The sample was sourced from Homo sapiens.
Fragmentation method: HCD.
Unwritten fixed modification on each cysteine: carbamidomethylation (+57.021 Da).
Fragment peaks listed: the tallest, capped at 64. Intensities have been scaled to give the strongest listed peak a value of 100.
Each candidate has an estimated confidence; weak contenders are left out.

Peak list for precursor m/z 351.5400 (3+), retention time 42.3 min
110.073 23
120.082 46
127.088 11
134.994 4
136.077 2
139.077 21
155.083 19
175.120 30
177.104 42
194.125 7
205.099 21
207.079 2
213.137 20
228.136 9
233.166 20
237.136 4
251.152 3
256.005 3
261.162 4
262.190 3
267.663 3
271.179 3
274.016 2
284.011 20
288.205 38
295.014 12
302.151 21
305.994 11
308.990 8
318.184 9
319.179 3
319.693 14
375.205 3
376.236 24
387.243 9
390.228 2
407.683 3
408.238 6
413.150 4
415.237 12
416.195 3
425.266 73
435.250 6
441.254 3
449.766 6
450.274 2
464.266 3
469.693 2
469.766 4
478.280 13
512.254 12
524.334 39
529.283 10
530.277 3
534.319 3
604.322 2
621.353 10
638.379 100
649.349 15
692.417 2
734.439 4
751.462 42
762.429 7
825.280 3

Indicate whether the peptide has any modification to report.
None to report.

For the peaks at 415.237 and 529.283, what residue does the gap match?
It works out to 114.046, which fits asparagine (N) (residue mass 114.043).

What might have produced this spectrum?
PGFINVHLR, firm

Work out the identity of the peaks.
y1 at 175.120, y2 at 288.205, y3 at 425.266, y3²⁺ at 213.137, y4 at 524.334, y5 at 638.379, y5²⁺ at 319.693, y6 at 751.462, y6²⁺ at 376.236, y7²⁺ at 449.766, y8²⁺ at 478.280, b2 at 155.083, b3 at 302.151, b4 at 415.237, b5 at 529.283, y2-NH3 at 271.179, y3-NH3 at 408.238, y5-NH3 at 621.353, y6-NH3 at 734.439, y7-NH3²⁺ at 441.254, y8-NH3²⁺ at 469.766, b5-NH3 at 512.254, a2 at 127.088, a4 at 387.243, int. GF-CO at 177.104, int. GF at 205.099, int. IN at 228.136, int. FI-CO at 233.166, int. VH at 237.136, int. HL at 251.152, int. FI at 261.162, int. GFI at 318.184, int. FIN at 375.205, int. INVH at 464.266, imm. H at 110.073, imm. F at 120.082

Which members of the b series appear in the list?
b2, b3, b4 and b5.

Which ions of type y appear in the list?
y1, y2, y3, y4, y5, y6, y7 and y8.

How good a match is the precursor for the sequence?
From the calculated m/z, 351.5382, an error of +5.2 ppm follows.